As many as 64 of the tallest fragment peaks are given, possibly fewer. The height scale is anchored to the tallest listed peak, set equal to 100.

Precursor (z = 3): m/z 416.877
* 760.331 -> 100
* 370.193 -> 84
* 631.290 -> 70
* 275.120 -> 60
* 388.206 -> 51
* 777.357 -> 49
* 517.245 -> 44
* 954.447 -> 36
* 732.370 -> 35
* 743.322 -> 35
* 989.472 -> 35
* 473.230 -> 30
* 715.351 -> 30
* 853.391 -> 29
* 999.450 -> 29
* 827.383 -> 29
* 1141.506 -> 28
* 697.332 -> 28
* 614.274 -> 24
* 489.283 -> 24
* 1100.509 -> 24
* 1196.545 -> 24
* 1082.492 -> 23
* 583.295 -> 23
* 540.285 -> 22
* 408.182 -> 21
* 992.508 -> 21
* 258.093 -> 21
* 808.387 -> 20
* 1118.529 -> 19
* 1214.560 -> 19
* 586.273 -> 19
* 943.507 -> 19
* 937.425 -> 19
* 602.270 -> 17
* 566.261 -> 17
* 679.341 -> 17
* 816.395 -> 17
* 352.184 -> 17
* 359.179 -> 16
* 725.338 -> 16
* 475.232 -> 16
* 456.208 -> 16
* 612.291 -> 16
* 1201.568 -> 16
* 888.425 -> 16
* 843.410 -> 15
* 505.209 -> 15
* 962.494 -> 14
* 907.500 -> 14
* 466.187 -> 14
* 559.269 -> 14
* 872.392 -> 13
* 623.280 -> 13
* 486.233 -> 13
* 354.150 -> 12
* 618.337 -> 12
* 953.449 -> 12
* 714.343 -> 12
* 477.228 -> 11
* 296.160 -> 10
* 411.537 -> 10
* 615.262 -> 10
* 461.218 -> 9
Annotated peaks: 618.337 = y5 | 275.120 = b2 | 388.206 = b3 | 517.245 = b4 | 631.290 = b5 | 760.331 = b6 | 888.425 = b7 | 989.472 = b8 | 559.269 = b9^2 | 715.351 = y6-NH3 | 843.410 = y7-H2O | 370.193 = b3-H2O | 486.233 = b8-H2O^2 | 1100.509 = b9-NH3 | 473.230 = internal NEKT
Peptide: HHLENEKTQL
Confidence in the match: very high
Other candidates: none close
Modifications: none
Monoisotopic mass: 1247.6258 Da
From protein: Transcription factor MafB (MAFB, Q9Y5Q3)
Location: 264-273
Measured neutral mass: 1247.609 Da

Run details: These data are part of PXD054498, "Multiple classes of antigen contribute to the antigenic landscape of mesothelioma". The sample comes from Homo sapiens. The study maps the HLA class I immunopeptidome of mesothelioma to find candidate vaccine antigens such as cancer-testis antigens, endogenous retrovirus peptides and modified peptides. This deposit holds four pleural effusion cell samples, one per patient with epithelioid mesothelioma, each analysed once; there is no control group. Sample conditions: material: pleural effusion cells; clinical group: epithelioid malignant pleural mesothelioma; extract: HLA class I peptides (W6/32 immunoprecipitation). Proteolytic digestion was not part of the sample preparation. Data were collected on Bruker Daltonics timsTOF series.